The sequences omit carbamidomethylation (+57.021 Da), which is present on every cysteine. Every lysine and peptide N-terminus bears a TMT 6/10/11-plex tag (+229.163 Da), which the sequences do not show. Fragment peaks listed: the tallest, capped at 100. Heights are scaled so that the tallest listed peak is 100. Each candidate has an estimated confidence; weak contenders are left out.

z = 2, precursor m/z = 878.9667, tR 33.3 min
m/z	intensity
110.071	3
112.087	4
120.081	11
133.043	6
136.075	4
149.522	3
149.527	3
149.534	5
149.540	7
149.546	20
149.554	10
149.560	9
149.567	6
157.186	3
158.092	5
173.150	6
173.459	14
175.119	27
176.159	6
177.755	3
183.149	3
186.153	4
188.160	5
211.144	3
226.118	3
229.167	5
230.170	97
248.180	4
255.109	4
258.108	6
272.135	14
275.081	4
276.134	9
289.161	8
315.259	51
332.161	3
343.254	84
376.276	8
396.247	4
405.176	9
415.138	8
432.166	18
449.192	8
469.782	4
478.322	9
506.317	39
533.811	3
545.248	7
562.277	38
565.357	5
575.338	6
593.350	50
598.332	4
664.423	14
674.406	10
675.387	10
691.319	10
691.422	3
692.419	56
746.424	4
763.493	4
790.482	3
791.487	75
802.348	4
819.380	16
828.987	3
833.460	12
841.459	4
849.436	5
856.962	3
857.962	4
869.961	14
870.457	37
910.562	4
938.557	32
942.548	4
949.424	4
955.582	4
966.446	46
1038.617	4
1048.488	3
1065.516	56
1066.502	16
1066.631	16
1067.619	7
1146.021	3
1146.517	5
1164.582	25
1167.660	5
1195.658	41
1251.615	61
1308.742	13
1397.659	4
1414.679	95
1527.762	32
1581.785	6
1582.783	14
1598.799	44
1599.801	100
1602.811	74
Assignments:
  175.119 y1+
  289.161 y2+
  449.192 y3+
  562.277 y4+
  691.319 y5+
  819.380 y6+
  966.446 y7+
  1065.516 y8+
  1164.582 y9+
  1251.615 y10+
  1414.679 y11+
  343.254 b1+
  506.317 b2+
  593.350 b3+
  692.419 b4+
  791.487 b5+
  938.557 b6+
  1195.658 b8+
  1308.742 b9+
  158.092 y1-NH3+
  272.135 y2-NH3+
  432.166 y3-NH3+
  545.248 y4-NH3+
  802.348 y6-NH3+
  949.424 y7-NH3+
  1048.488 y8-NH3+
  1397.659 y11-NH3+
  575.338 b3-H2O+
  674.406 b4-H2O+
  315.259 a1+
  478.322 a2+
  565.357 a3+
  664.423 a4+
  763.493 a5+
  910.562 a6+
  1167.660 a8+
  869.961 precursor-H2O++
  870.457 precursor-NH3++
  258.108 QE internal
  275.081 CN internal
  276.134 FQ internal
  405.176 FQE internal
  112.087 R-NH3 immonium
  120.081 F immonium
  133.043 C(cam) immonium
  136.075 Y immonium
  230.170 whole tag
Candidates, best first:
  LYSVVFQEICNR | 99%
Modifications: only the fixed ones; Molecular formula: C76[13C]4H126N19[15N]O22S; Calculated mass: 1755.9181 Da; Bonds covered: 11 of 11; Source protein: Pseudouridine-5'-phosphatase (PUDP, Q08623); Species: Homo sapiens; Measured neutral mass: 1755.919 Da

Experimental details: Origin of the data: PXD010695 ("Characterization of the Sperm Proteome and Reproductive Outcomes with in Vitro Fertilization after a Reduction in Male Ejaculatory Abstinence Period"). The sample was sourced from Homo sapiens. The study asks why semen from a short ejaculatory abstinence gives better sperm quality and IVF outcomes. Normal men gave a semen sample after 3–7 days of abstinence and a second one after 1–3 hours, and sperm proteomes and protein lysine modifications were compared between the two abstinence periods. Recorded for this sample: material: sperm from semen; clinical group: normal. The proteins underwent trypsin digestion. Instrument and fragmentation method: Orbitrap Fusion, HCD.